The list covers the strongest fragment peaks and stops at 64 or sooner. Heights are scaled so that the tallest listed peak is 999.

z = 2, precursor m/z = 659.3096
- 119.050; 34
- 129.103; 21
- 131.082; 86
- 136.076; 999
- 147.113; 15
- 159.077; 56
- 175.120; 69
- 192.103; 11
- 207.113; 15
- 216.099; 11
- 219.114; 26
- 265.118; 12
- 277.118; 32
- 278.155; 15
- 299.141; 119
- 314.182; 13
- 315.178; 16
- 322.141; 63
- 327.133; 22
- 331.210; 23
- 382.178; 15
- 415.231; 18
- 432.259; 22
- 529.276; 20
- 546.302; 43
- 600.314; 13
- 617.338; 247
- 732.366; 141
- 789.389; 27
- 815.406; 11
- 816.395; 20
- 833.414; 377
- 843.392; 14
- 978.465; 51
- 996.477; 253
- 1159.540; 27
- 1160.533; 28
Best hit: SAYYTDANTGVR
Probability correct: 99%
Other contenders: none in contention
Mods: none; Chemical formula: C56H84N16O21; Precursor error: +3.8 ppm; Cleavages seen: 9 of 11; Measured neutral mass: 1316.605 Da; Order not fixed by the main ion series: S1-A2, G10-V11
Peak labels: y1 +R at 175.12 | y3 +GV at 331.21 | y4 +T at 432.26 | y5 +N at 546.30 | y6 +A at 617.34 | y7 +D at 732.37 | y8 +T at 833.41 | y9 +Y at 996.48 | y10 +Y at 1159.54 | b2 +SA at 159.08 | b3 +Y at 322.14 | y3-NH3 at 314.18 | y4-NH3 at 415.23 | y5-NH3 at 529.28 | y6-NH3 at 600.31 | y8-H2O at 815.41 | y8-NH3 at 816.40 | y9-H2O at 978.47 | a2 at 131.08 | internal NT at 216.10 | internal YT at 265.12 | internal YY-CO at 299.14 | internal YY at 327.13 | imm. Y at 136.08

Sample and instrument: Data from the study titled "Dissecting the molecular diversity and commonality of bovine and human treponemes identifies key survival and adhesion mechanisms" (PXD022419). Experimental condition: organism: Treponema sp. T19; material: cell pellet. Digestion of the proteins employed trypsin. The experiment used Q Exactive as its mass spectrometer.